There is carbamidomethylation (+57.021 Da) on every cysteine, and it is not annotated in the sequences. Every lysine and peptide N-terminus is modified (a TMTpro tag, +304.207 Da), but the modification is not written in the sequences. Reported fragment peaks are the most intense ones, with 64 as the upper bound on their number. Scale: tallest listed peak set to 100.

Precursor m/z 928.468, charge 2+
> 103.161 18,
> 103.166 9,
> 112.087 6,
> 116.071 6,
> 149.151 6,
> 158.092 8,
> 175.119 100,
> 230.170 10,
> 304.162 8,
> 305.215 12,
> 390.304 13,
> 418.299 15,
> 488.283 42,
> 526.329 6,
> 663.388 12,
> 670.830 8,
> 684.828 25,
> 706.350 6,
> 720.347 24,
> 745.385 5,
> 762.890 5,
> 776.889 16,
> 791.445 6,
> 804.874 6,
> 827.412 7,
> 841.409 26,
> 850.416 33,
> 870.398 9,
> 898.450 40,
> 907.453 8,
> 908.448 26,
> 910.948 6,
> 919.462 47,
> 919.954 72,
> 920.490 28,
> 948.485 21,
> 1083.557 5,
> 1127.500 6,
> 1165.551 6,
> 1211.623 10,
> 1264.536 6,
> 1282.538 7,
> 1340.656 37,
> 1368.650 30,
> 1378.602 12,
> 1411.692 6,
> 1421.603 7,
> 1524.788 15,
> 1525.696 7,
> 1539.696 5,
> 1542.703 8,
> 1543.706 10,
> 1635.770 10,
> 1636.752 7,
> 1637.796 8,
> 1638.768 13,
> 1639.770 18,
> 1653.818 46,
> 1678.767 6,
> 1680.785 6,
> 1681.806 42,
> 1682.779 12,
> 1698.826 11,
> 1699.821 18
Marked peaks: 175.119 y1 +R; 304.162 y2 +E; 488.283 y4 +AL; 745.385 y7 +GAE; 908.448 y8 +Y; 418.299 b1 +I; 948.485 b7; 1368.650 b11; 684.828 b11^2; 720.347 b12^2 +A; 776.889 b13^2 +L; 1681.806 b14 +E; 841.409 b14^2; 158.092 y1-NH3; 1421.603 y14-NH3; 390.304 a1; 920.490 a7; 1340.656 a11; 1653.818 a14; 919.462 precursor-H2O^2; 919.954 precursor-NH3^2; 112.087 imm(R-NH3); 305.215 whole tag
Top hit: IGGHGAEYGAEALER plus a sodium ion in place of a proton (+21.982 Da), site not determined (confidence 0.90)
Observed mass: 1854.921 Da

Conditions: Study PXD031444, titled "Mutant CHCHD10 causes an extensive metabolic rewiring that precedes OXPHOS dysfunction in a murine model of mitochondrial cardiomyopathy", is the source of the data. The material is from Mus musculus. Experimental condition: material: heart. Digestion: trypsin. Instrument: Orbitrap Fusion Lumos (fragmentation by HCD).